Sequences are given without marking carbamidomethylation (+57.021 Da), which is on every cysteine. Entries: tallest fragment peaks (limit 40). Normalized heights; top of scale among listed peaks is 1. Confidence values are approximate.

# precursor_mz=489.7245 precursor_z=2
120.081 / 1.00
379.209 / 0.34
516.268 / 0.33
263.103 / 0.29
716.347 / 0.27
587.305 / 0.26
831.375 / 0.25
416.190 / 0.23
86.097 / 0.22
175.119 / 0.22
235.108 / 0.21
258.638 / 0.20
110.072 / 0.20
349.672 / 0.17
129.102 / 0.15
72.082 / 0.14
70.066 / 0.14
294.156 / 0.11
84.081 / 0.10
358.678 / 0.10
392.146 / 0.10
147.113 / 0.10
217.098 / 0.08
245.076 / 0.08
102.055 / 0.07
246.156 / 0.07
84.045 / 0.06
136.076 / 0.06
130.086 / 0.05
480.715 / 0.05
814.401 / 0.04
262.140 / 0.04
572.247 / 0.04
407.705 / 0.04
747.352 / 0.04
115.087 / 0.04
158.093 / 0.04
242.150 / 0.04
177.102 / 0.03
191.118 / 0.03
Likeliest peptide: FDEAHGFR
Conf.: 0.99
Runners-up: none
Modified residues: none; Precursor mass error: -1.1 ppm; Share of listed intensity explained: 76%; Bonds covered: 6 of 7; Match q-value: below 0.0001; Observed mass: 977.434 Da
Annotated peaks: 175.119: y1, 379.209: y3, 516.268: y4, 258.638: y4^2, 587.305: y5, 294.156: y5^2, 716.347: y6, 358.678: y6^2, 831.375: y7, 416.190: y7^2, 263.103: b2, 392.146: b3, 158.093: y1-NH3, 349.672: y6-H2O^2, 235.108: a2, 480.715: precursor-H2O^2, 245.076: int(DE), 84.045: imm(E-H2O), 102.055: imm(E), 110.072: imm(H), 120.081: imm(F)

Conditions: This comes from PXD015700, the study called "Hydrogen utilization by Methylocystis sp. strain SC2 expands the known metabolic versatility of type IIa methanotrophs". Organism(s): Methylocystis hydrogenophila. Recorded for this sample: strain: SC2; material: cells. Digestion of the proteins employed trypsin. The instrument in this experiment was Q Exactive.